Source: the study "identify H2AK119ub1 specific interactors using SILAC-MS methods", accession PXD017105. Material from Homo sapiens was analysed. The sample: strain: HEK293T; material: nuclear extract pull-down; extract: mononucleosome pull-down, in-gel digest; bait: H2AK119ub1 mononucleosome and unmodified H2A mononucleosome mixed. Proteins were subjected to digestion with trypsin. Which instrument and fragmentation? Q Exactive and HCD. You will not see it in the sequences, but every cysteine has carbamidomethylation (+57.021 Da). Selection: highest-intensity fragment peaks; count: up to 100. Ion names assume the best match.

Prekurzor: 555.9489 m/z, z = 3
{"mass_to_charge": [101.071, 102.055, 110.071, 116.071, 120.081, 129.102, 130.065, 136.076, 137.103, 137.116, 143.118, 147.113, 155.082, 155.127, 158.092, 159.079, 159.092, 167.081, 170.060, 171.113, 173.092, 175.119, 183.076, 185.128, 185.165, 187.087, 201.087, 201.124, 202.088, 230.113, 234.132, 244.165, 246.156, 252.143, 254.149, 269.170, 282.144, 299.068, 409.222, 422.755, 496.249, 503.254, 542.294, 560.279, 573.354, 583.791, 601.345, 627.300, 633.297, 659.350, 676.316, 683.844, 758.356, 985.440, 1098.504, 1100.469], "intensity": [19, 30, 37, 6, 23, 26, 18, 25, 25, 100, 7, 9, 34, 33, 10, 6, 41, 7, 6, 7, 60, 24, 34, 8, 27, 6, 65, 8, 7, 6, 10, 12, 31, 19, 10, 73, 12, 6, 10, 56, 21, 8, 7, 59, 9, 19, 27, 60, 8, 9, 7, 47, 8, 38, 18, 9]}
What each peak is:
- y_1, 155.127
- y_2, 269.170
- y_7, 758.356
- y_10^2, 583.791
- y_11^2, 627.300
- y_12^2, 683.844
- b_2, 201.087
- y_1-18, 137.116
- y_2-17, 252.143
- b_2-18, 183.076
- b_3-18, 282.144
- a_1, 102.055
- a_2, 173.092
- int SNQR[Label:13C(6)15N(4)], 496.249
- immonium Q, 101.071
- immonium Y, 136.076
- b_2 M+1, 202.088
Potential peptides:
#1 EAVLSNQR[Label:13C(6)15N(4)]PGYGDNK[Label:13C(6)15N(2)] (confidence 99%)
Modifications: a heavy SILAC label on R8 and a heavy SILAC label on K15 | Monoisotopic mass: 1664.8237 Da | Precursor error: +0.7 ppm | Bond coverage: 7 of 14 | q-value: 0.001 | Protein match: Homeobox protein Hox-B9 (HOXB9, P17482) | Protein's organism: Homo sapiens | Observed mass: 1664.825 Da